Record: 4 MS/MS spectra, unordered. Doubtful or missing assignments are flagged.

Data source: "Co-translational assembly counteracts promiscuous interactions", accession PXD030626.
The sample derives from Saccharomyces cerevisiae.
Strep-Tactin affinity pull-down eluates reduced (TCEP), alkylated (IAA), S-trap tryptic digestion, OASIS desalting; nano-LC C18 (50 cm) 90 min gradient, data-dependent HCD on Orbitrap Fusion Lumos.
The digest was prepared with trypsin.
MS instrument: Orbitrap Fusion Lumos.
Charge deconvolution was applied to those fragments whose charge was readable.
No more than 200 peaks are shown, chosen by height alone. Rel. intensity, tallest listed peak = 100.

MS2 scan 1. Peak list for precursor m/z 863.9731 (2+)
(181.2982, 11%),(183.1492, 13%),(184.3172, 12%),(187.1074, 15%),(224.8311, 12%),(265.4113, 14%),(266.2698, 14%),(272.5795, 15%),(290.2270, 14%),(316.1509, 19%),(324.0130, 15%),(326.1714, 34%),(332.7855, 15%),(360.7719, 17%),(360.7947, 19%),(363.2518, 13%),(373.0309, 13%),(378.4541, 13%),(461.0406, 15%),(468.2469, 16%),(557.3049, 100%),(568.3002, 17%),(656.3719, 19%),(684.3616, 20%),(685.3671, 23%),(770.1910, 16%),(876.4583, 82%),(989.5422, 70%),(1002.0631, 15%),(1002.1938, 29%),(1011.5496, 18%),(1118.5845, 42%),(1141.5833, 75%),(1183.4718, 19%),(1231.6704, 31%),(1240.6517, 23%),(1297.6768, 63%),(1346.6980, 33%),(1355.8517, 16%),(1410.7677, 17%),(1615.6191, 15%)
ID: GLPIDLEIGYVPPSTR
Posterior probability: 0.90
Formula: C79H127N19O24; Intensity explained: 41%; Backbone bonds with an ion: 7 of 15; Protein's organism: Saccharomyces cerevisiae; Order not fixed by the main ion series: G1-I4, G9-Y10, P12-R16
Fragment ions:
| m/z | ion |
|---|---|
| 557.3049 | y5 |
| 876.4583 | y8 |
| 989.5422 | y9 |
| 1118.5845 | y10 |
| 326.1714 | internal PID |
| 1346.6980 | y12 |
| 1231.6704 | y11 |
| 656.3719 | y6 |
| 568.3002 | internal PIDLE |

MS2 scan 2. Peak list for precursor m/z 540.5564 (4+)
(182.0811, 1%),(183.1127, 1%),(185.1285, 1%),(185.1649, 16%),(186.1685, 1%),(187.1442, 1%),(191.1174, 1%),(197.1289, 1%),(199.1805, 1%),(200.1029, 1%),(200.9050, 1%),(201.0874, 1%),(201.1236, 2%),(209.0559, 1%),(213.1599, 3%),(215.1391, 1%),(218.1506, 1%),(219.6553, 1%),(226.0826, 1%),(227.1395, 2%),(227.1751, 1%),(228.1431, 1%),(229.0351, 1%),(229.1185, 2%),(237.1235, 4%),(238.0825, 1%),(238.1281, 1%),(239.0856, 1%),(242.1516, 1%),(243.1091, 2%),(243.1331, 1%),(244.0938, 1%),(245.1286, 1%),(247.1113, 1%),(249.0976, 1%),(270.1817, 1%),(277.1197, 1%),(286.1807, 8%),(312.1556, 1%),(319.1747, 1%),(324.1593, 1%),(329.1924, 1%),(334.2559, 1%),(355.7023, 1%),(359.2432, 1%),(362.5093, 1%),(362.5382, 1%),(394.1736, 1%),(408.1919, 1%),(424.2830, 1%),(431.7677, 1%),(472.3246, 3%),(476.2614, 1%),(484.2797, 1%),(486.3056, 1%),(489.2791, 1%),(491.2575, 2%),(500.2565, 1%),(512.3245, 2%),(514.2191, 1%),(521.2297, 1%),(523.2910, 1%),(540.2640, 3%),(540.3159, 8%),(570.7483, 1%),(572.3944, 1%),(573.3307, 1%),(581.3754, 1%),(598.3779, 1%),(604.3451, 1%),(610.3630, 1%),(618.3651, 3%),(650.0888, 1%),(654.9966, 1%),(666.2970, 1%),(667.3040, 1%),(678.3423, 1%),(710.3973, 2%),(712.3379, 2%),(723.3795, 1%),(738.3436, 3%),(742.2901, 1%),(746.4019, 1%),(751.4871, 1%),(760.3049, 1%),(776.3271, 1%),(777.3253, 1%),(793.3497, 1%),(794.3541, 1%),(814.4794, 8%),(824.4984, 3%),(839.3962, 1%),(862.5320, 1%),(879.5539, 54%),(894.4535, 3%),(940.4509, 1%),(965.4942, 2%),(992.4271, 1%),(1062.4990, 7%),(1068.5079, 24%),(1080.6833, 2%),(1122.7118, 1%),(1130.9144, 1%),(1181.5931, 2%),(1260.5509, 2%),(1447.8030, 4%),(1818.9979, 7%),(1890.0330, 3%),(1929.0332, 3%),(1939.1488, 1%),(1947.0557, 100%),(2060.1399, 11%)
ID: VIGATNRPDQIDPAILRPGR
Posterior probability: 0.90
Formula: C93H159N31O28; Intensity explained: 59%; Backbone bonds with an ion: 9 of 19; Protein's organism: Saccharomyces cerevisiae; Order not fixed by the main ion series: T5-R7, P8-D9, Q10-D12, P13-I15, L16-R17, P18-R20
Fragment ions:
| m/z | ion |
|---|---|
| 1947.0557 | y18 |
| 879.5539 | y8 |
| 185.1649 | a2 |
| 2060.1399 | y19 |
| 1818.9979 | y16 |
| 1447.8030 | y13 |
| 1929.0332 | y18-H2O |
| 213.1599 | b2 |
| 1890.0330 | y17 |
| 618.3651 | y11++ |
| 201.1236 | internal ID-CO |
| 229.1185 | internal ID |
| 199.1805 | internal IL-CO |
| 862.5320 | y8-NH3 |
| 489.2791 | y9-NH3++ |
| 185.1285 | internal AI |
| 227.1751 | internal IL |
| 270.1817 | b3 |
| 186.1685 | a2 isotope |
| 329.1924 | y3 |
| 598.3779 | y5 |
| 242.1516 | internal QI |
| 244.0938 | internal DQ |
| 431.7677 | y8-NH3++ |

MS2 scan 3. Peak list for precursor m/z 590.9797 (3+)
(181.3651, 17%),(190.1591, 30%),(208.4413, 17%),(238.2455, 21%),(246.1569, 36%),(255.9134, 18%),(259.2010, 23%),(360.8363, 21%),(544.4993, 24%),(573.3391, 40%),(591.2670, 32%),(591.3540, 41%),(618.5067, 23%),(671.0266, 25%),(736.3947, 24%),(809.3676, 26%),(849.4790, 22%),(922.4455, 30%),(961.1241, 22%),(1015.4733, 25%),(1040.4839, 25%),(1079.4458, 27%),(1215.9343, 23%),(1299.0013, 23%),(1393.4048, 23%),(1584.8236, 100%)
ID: SVIDASDVILYVLDAR, carrying a sodium ion in place of a proton (+21.982 Da) at an undetermined site
Posterior probability: 0.40
Fragment ions:
| m/z | ion |
|---|---|
| 1584.8236 | y14 |
| 573.3391 | y5 |
| 246.1569 | y2 |
| 922.4455 | b9 |
| 809.3676 | b8 |
| 736.3947 | y6 |
| 849.4790 | y7 |

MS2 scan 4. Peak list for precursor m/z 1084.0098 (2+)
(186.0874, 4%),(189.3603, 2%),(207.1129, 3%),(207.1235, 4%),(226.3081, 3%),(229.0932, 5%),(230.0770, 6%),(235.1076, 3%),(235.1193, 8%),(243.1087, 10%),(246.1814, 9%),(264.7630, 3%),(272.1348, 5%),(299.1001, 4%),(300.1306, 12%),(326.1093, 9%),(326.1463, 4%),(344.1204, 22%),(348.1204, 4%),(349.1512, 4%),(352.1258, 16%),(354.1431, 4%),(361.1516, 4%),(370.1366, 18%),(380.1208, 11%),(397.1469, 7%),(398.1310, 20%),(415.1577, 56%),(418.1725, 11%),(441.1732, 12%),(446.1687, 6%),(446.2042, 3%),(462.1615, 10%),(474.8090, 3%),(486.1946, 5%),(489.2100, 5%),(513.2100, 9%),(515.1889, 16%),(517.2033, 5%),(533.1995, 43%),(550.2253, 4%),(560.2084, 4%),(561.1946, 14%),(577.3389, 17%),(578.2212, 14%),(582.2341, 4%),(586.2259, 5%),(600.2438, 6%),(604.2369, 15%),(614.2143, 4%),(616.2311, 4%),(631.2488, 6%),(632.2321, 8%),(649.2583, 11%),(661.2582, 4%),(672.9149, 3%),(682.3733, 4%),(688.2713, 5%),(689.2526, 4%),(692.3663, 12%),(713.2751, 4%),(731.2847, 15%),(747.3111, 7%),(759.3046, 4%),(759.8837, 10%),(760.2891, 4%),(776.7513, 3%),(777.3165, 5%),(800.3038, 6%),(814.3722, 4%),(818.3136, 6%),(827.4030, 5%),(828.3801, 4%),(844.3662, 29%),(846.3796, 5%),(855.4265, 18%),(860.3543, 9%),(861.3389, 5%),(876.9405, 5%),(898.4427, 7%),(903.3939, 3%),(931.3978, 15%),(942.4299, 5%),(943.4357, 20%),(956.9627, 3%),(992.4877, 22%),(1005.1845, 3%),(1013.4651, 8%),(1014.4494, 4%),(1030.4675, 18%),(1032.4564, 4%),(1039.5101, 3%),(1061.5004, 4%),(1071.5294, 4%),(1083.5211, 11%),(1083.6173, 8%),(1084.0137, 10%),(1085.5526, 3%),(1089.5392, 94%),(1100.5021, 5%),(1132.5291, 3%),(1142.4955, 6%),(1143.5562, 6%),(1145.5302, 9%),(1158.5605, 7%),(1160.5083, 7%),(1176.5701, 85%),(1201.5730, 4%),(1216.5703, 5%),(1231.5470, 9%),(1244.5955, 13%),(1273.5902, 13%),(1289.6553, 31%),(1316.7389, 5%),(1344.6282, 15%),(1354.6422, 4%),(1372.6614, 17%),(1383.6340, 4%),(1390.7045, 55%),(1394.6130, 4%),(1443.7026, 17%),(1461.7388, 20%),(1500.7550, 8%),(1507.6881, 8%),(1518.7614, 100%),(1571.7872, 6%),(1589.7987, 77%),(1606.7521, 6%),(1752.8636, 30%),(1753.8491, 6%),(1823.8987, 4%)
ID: DGGNAYAGATISPHYDSMLVK
Posterior probability: 0.99
Formula: C94H143N25O32S; Intensity explained: 61%; Backbone bonds with an ion: 15 of 20; Protein's organism: Saccharomyces cerevisiae; Order not fixed by the main ion series: D1-G3, S17-L19, V20-K21
Fragment ions:
| m/z | ion |
|---|---|
| 1518.7614 | y14 |
| 1089.5392 | y9 |
| 1176.5701 | y10 |
| 1589.7987 | y15 |
| 415.1577 | b5 |
| 1390.7045 | y12 |
| 1289.6553 | y11 |
| 1752.8636 | y16 |
| 992.4877 | y8 |
| 344.1204 | b4 |
| 1461.7388 | y13 |
| 398.1310 | b5-NH3 |
| 855.4265 | y7 |
| 577.3389 | y5 |
| 731.2847 | internal PHYDSM |
| 561.1946 | b6-NH3 |
| 578.2212 | b6 |
| 692.3663 | y6 |
| 300.1306 | internal GGNA |
| 649.2583 | b7 |
| 243.1087 | internal GNA |
| 1084.0137 | parent++ |
| 759.8837 | y14++ |
| 246.1814 | y2 |
| 513.2100 | internal PHYD |
| 326.1093 | b4-H2O |
| 860.3543 | b10-H2O |
| 632.2321 | b7-NH3 |
| 235.1193 | internal PH |
| 1500.7550 | y14-H2O |
| 397.1469 | b5-H2O |
| 1158.5605 | y10-H2O |
| 600.2438 | internal PHYDS |
| 230.0770 | b3 |
| 1571.7872 | y15-H2O |
| 631.2488 | b7-H2O |
| 229.0932 | internal GGN |
| 777.3165 | b9 |
| 688.2713 | b8-H2O |
| 861.3389 | b10-NH3 |
| 876.9405 | y16++ |
| 689.2526 | b8-NH3 |
| 760.2891 | b9-NH3 |
| 560.2084 | b6-H2O |
| 349.1512 | internal NAY |
| 759.3046 | b9-H2O |
| 186.0874 | internal NA |
| 1071.5294 | y9-H2O |
| 1823.8987 | y17 |
| 550.2253 | a6 |
| 207.1235 | internal PH-CO |
| 235.1076 | internal AY |
| 207.1129 | internal AY-CO |